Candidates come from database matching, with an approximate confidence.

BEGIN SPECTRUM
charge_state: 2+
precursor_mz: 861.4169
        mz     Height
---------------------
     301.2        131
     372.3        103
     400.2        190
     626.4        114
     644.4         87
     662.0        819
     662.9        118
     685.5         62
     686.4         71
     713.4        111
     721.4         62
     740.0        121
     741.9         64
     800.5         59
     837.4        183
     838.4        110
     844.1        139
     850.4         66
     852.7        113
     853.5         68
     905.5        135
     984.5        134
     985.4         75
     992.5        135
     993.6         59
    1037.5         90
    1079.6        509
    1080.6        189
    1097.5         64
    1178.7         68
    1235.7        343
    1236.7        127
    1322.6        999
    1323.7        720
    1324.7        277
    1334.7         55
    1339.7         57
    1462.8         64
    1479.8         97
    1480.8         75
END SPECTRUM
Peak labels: 837.4 = y9; 984.5 = y10 +F; 1097.5 = y11 +L; 1322.6 = y13 +PQ; 662.0 = y13++; 740.0 = y15++ +GV; 301.2 = b3 +NEG; 400.2 = b4 +V; 1079.6 = y11-H2O; 721.4 = b7-NH3; 372.3 = a4; 852.7 = precursor-H2O++; 838.4 = y9 13C; 985.4 = y10 13C; 1323.7 = y13 13C
Interpretation: NEGVPQLFGGATMASSR - fairly high
Theoretical neutral mass: 1720.8203 Da | Error: -0.6 ppm | Bond coverage: 6 of 16 | Neutral mass: 1720.819 Da | Residues whose order the peaks leave open: N1-E2, P5-Q6, G9-R17

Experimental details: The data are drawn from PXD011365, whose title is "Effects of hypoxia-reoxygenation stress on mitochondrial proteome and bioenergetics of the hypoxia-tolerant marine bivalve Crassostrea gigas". Sampled organism(s): Magallana gigas. Conditions of this sample: material: gill mitochondria; extract: phosphoprotein-enriched mitochondrial proteins. Cleaved with trypsin. Fragment tolerance: 0.5 m/z.